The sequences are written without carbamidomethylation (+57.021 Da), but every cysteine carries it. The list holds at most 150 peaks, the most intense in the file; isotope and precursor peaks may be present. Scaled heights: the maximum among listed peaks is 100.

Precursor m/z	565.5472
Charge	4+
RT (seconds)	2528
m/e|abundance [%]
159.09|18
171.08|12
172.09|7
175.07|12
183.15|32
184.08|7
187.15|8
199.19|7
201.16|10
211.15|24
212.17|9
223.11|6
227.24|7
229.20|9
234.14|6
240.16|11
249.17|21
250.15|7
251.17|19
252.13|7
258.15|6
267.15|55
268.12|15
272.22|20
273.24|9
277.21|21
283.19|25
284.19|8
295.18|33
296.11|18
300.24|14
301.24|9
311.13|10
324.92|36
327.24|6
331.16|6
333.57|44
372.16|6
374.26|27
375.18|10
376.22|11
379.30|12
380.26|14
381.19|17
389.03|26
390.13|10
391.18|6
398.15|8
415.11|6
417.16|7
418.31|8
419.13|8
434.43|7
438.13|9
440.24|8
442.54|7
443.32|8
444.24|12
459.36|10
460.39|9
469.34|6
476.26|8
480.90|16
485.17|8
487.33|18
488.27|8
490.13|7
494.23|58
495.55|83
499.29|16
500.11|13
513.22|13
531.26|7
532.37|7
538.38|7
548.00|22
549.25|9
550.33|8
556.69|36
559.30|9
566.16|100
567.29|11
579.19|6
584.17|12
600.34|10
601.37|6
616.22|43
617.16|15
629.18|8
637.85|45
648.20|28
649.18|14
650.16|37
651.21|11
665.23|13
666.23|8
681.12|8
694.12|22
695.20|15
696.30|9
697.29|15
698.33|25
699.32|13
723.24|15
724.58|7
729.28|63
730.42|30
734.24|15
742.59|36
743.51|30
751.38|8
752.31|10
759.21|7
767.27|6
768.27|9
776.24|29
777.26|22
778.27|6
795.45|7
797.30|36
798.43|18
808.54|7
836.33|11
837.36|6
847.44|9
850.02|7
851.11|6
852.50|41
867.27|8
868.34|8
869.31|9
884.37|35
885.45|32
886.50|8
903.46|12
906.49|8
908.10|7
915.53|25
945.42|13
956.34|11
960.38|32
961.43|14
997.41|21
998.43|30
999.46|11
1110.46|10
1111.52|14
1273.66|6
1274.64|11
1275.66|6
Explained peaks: 376.22 -> y3, 513.22 -> y4, 584.17 -> y5, 698.33 -> y6, 884.37 -> y7, 997.41 -> y8, 1110.46 -> y9, 1273.66 -> y10, 694.12 -> y11^2, 742.59 -> y12^2, 495.55 -> y12^3, 251.17 -> b2, 648.20 -> b6, 324.92 -> b6^2, 776.24 -> b7, 258.15 -> y2-NH3, 223.11 -> a2, 494.23 -> b4 or b9^2, 159.09 -> immonium W, 649.18 -> b6 13C, 699.32 -> y6 13C
Top hit: LHQDPGQPLYILWNAHTQK (prob. 99%)
Mods: none
Formula: C104H155N29O28
Calculated monoisotopic mass: 2258.1596 Da
Error: +0.0 ppm
Bond coverage: 12 of 18
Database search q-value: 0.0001
Protein: C-myc promoter-binding protein (DENND4A, Q7Z401)
Residues: 1727-1745
Observed mass: 2258.160 Da

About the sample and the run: The study's record names Homo sapiens and Human coronavirus OC43. The study maps the subcellular location of human proteins by immuno-capture of organelles and subcellular structures from HEK293 cells carrying CRISPR-introduced endogenous tags, followed by mass spectrometry. It also profiles how protein localization changes after infection with coronavirus OC43. A centrifugation-based nuclear/organelle/cytosol fractionation complements the immunoprecipitations. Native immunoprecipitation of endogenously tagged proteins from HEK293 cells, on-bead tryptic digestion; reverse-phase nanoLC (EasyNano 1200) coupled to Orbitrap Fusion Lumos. Sample details: strain: HEK293; material: cells. Proteins were subjected to digestion with trypsin. Tandem mass spectra were obtained on Orbitrap Fusion Lumos by means of HCD fragmentation. Fragment masses are of low resolution, good to about 0.5 m/z.